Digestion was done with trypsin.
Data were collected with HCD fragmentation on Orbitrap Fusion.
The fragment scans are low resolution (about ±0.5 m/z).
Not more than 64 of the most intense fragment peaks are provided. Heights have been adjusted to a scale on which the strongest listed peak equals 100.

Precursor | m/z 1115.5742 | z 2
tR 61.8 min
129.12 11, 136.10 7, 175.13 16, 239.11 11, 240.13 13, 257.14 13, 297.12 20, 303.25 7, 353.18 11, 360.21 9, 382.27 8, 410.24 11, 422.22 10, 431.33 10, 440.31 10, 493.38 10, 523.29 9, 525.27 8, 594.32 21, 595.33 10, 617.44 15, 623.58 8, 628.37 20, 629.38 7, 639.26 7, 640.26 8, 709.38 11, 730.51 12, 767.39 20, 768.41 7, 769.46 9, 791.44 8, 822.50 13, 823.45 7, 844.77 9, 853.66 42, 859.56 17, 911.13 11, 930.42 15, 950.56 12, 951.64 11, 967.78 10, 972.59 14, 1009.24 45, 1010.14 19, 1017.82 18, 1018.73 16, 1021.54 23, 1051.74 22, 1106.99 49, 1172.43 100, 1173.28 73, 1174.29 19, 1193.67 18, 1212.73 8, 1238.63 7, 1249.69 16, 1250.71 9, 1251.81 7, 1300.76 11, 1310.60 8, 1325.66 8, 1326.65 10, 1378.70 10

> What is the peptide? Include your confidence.
[-17.0265]-QGQIDNQYQSLLELGEKRK
Chance of being right: 99%

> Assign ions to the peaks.
ion	m/z
y2	303.25
y3	431.33
y5	617.44
y6	730.51
y7	859.56
y8	972.59
y11	1300.76
y14^2+	853.66
y15^2+	911.13
y16^2+	967.78
b3	297.12
b4	410.24
b5	525.27
b6	639.26
b7	767.39
b8	930.42
y1-18	129.12
a4	382.27
precursor-18^2+	1106.99
immonium Y	136.10
b7 isotope	768.41

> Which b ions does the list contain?
b3, b4, b5, b6, b7 and b8.

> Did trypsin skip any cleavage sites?
n = 2; after K17 and R18.

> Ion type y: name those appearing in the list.
y2, y3, y5, y6, y7, y8, y11, y14, y15 and y16.